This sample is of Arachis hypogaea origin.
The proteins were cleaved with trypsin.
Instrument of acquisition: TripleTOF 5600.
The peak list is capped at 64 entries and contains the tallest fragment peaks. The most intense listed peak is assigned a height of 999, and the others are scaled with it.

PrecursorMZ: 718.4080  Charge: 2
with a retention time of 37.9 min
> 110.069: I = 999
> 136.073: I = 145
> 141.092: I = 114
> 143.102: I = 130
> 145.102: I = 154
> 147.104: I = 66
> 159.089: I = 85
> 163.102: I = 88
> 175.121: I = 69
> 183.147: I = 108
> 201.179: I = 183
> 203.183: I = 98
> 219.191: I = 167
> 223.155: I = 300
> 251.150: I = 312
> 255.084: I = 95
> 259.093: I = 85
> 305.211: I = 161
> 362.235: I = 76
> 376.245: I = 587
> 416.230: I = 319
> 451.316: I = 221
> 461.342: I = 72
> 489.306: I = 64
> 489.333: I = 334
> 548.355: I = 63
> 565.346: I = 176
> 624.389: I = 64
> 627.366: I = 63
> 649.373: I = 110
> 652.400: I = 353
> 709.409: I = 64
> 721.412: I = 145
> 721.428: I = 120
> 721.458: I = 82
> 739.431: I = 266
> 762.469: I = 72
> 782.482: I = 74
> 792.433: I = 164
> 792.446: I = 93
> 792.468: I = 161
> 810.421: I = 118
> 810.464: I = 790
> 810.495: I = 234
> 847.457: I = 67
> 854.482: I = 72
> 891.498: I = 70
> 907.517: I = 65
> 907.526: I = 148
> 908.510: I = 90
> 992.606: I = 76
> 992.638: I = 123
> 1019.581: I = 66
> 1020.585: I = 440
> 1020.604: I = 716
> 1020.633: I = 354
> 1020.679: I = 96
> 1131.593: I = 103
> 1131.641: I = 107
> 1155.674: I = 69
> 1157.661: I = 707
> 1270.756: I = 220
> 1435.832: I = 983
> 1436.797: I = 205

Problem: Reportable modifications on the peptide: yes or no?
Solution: Yes, it bears an iTRAQ 8-plex tag on the N-terminus.

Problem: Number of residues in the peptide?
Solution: Residues: 10.

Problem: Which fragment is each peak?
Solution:
110.069: Imm-H
136.073: Imm-Y
223.155: int. IH-CO
251.150: int. IH
305.211: intact tag
376.245: b1+
416.230: y3+
461.342: a2+
489.333: b2+
652.400: b3+
709.409: precursor-H2O++
721.412: b4-H2O+
739.431: b4+
792.446: b5-H2O+
810.464: b5+
907.517: b6+
992.606: a7+
1020.604: b7+
1157.661: b8+
1270.756: b9+
1435.832: precursor+

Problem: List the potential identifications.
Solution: (itraq8)-ALYSAPIHIF
ID confidence: near certain, 99%